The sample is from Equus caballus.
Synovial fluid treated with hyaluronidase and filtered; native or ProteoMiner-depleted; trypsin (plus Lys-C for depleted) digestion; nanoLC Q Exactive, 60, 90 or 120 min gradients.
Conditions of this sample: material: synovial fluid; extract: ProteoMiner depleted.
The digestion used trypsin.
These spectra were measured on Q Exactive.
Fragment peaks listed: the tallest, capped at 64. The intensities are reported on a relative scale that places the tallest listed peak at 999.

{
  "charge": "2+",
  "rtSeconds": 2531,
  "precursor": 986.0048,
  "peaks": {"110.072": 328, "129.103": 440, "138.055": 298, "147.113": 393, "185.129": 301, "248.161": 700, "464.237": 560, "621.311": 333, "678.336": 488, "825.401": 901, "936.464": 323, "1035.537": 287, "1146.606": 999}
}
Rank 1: LAGQNHGFPLGSTVQSETK
Conf.: 90%
Modifications: none
Elemental formula: C85H135N25O29
Theoretical neutral mass: 1969.9858 Da
Precursor mass error: +4.7 ppm
Matched intensity: 95%
Bonds covered: 8 of 18
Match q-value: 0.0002
Protein's organism: Equus caballus
Assignments:
| m/z | ion |
|---|---|
| 1146.606 | y11 |
| 825.401 | b8 |
| 248.161 | y2 |
| 464.237 | y4 |
| 678.336 | b7 |
| 129.103 | y1-H2O |
| 147.113 | y1 |
| 621.311 | b6 |
| 110.072 | H immonium |
| 936.464 | y9 |
| 185.129 | b2 |
| 1035.537 | b10 |